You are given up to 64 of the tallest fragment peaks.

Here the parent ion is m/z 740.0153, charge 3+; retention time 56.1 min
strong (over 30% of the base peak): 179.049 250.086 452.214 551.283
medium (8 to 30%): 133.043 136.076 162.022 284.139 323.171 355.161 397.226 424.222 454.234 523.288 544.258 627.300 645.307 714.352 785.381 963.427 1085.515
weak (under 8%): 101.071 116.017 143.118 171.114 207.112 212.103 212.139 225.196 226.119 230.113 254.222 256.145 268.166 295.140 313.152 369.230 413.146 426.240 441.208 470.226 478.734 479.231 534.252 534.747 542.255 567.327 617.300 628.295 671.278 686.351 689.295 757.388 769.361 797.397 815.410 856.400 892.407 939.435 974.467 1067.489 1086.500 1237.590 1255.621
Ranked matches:
* VAPWIM[+15.9949]TPNTQPPQEVYAC[+57.0215] | 99%
Modifications: oxidation on M6 and carbamidomethylation on C19
Precursor mass error: +0.3 ppm
Matched intensity: 68%
Taxon: Homo sapiens
Neutral mass: 2217.024 Da
Peak labels:
y_1: 179.05
y_2: 250.09
y_3: 413.15
y_8: 963.43
b_2: 171.11
b_3: 268.17
b_5: 567.33
b_6: 714.35
b_7: 815.41
b_11: 1255.62
b_7-H2O: 797.40
b_11-H2O: 1237.59
a_2: 143.12
int TPN-H2O: 295.14
int TPN: 313.15
int QPP: 323.17
int PQE: 355.16
int PWI: 397.23
int TQPP: 424.22
int PNTQ: 441.21
int PPQE: 452.21
int PWIM[+15.9949]: 544.26
int PPQEV: 551.28
int PWIM[+15.9949]T: 645.31
immonium Q: 101.07
immonium C(cam): 133.04
immonium Y: 136.08

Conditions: The protein sample was treated with trypsin for digestion. Recorded with HCD fragmentation (instrument: Q Exactive).